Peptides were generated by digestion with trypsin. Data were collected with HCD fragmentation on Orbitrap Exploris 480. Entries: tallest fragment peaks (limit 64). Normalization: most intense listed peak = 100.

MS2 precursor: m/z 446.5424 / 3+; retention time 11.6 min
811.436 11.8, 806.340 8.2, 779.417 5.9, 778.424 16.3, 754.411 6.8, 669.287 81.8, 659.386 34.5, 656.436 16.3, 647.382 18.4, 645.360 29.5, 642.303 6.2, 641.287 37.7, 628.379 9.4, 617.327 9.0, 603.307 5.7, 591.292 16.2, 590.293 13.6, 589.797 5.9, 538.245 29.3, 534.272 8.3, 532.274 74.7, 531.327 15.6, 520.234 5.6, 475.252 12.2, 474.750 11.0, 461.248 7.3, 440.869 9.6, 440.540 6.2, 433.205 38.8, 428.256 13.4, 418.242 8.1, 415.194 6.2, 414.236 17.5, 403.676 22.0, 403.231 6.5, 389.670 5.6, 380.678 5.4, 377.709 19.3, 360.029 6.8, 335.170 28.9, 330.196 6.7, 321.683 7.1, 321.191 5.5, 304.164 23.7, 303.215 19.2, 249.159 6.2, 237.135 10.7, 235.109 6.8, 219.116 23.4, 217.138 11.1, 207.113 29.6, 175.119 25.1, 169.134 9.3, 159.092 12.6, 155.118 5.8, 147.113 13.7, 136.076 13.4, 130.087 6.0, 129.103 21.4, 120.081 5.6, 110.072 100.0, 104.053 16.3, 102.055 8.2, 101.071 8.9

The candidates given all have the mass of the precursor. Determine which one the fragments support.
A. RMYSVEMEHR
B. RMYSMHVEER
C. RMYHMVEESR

Candidate B. b and y ions matched: 2 for A, 9 for B and 2 for C.

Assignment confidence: confident, 99%
Annotated peaks:
mz,ion
102.055,E immonium
104.053,M immonium
110.072,H immonium
136.076,Y immonium
175.119,y1
237.135,int(HV)
304.164,y2
335.170,y5^2
403.676,b6^2
415.194,y3-H2O
433.205,y3
440.540,prec-H2O^3
440.869,prec-NH3^3
520.234,b4-H2O
532.274,y4
538.245,b4
641.287,a5
669.287,b5
806.340,b6